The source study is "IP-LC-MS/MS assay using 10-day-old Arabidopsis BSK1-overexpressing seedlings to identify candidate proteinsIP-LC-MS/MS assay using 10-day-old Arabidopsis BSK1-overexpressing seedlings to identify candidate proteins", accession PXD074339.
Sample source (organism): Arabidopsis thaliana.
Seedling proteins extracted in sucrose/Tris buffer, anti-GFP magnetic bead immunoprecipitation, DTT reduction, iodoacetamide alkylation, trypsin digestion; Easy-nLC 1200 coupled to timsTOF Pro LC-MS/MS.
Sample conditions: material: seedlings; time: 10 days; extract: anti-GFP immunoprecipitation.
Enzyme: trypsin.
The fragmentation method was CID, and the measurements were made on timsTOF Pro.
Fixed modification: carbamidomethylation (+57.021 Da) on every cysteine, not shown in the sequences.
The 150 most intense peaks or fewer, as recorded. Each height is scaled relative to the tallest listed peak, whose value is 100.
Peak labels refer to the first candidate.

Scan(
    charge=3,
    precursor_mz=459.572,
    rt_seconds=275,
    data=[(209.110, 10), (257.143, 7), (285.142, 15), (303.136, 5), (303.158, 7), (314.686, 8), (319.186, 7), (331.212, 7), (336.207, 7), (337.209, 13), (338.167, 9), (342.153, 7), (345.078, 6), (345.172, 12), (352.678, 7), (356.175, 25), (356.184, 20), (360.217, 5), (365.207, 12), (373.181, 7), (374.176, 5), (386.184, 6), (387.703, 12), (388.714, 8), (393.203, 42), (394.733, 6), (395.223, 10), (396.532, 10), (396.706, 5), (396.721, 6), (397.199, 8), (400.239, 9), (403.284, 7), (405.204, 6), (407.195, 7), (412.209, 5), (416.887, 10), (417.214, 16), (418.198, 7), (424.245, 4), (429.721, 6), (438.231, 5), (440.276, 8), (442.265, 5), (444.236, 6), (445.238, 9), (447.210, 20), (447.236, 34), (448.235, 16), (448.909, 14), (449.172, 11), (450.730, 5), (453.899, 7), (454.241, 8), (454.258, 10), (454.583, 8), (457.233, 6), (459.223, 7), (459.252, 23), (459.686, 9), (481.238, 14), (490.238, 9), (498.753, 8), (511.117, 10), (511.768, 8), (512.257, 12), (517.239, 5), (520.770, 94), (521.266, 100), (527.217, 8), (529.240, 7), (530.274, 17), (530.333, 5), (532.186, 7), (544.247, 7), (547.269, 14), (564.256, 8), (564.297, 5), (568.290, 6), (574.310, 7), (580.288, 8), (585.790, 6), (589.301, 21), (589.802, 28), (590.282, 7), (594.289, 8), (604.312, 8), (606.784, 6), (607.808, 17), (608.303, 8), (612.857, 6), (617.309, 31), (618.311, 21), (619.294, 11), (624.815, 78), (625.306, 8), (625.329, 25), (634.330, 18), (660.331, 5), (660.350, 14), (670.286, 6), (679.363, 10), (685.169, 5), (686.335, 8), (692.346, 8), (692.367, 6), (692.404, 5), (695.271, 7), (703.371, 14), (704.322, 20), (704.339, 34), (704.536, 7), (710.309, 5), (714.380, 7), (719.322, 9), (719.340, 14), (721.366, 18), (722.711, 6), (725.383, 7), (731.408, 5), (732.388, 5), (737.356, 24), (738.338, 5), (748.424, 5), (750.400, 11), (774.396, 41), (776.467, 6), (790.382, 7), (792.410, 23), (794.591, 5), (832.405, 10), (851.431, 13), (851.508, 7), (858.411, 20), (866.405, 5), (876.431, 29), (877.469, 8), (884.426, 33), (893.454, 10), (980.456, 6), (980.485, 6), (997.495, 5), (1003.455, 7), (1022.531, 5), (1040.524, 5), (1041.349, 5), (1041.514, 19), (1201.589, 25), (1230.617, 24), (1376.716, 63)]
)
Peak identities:
mz,ion
634.330,y5
721.366,y6 +S
792.410,y7 +A
396.706,y7^2
893.454,y8 +T
447.236,y8^2
1040.524,y9 +F
520.770,y9^2
589.301,y10^2 +H
393.203,y10^3
624.815,y11^2 +A
442.265,y3-18
530.274,y4-17
617.309,y5-17
704.339,y6-17
352.678,y6-17^2
774.396,y7-18
387.703,y7-18^2
876.431,y8-17
438.231,y8-18^2
1022.531,y9-18
511.768,y9-18^2
512.257,y9-17^2
580.288,y10-18^2
1230.617,y11-18
319.186,b3-18
568.290,b5-17
725.383,b7-18
407.195,b8-17^2
453.899,parent-17^3
1376.716,parent
356.175,int AHF
386.184,int HFT
589.802,y10^2 isotope
618.311,y5-17 isotope
Putative peptide: KAHFTASSSERR [99%]
PTMs: none; Explained intensity: 40%; Backbone bonds with an ion: 7 of 11; Organism: Arabidopsis thaliana; Residues whose order the peaks leave open: S8-R12